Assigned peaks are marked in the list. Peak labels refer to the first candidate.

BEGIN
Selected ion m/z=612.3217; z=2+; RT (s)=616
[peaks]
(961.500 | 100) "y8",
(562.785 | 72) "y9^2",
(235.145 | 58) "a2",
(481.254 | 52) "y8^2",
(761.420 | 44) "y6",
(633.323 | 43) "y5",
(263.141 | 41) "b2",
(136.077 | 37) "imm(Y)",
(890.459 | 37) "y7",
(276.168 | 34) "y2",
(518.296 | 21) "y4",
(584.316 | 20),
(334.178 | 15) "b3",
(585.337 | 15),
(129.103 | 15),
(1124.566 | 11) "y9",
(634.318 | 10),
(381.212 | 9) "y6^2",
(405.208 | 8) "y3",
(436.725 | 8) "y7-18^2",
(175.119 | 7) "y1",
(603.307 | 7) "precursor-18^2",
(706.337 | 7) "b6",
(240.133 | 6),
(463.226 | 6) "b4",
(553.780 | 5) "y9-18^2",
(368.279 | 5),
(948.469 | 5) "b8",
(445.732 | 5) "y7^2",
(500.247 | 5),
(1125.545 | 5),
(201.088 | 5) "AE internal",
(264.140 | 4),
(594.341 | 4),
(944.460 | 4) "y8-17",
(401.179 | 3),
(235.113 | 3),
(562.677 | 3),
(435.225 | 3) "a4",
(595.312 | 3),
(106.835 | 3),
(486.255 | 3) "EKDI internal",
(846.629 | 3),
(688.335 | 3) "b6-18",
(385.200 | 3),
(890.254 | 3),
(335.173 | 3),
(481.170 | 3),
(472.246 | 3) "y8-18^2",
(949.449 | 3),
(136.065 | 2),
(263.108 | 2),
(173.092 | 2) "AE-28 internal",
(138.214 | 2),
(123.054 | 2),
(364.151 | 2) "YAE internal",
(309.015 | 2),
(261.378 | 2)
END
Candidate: VYAEKDIETR
Chance of being right: 99%
Lower-ranked matches: -
Formula: C53H86N14O19; Theoretical neutral mass: 1222.6194 Da; Precursor mass error: +7.7 ppm; Explained intensity: 83%; Bonds covered: 9 of 9; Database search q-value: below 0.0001; Order taken from the database: none

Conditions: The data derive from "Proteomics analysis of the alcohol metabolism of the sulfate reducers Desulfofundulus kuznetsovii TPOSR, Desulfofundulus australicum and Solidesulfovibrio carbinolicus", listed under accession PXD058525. The sample: material: cells; genotype: wild type; treatment: electron donor: ethanol; dose: 20 mM; medium: sulfate basal medium with cobalt and vitamin B12; time: mid-exponential phase. Proteins were cut into peptides with trypsin. The spectra come from Orbitrap Exploris 480, and fragmentation was by HCD.